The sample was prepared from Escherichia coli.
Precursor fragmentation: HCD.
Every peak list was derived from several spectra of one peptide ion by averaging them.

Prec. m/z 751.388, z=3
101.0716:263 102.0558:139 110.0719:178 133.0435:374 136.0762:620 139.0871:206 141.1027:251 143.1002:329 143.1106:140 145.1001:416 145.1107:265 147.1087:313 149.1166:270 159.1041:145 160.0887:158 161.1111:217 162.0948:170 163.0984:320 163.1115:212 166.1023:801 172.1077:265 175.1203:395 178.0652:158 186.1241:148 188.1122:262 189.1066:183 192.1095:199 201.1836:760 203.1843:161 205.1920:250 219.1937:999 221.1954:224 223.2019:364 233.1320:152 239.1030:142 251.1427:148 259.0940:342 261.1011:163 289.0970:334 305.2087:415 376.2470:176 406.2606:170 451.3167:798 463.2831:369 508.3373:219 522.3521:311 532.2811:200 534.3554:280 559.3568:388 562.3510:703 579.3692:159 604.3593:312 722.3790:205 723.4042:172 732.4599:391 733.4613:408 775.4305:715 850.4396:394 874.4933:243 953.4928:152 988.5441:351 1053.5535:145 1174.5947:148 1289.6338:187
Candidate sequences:
- [+304.2054]-TGVC[+57.0215]QLDN[+0.9840]ANVTDAILSR	probable, 95%
Mods: an iTRAQ 8-plex tag on the N-terminus, carbamidomethylation on C4 and deamidation on N8
Theoretical neutral mass: 2251.1421 Da
Order taken from the database: D7-A9, T12-D13, A14-S17
Assignments:
101.0716 imm Q
133.0435 imm C(cam)
175.1203 y1
305.2087 cleaved tag
406.2606 b1
463.2831 b2
534.3554 a3
559.3568 y5
562.3510 b3
722.3790 b4
775.4305 y7
850.4396 b5
874.4933 y8
988.5441 y9
1289.6338 y12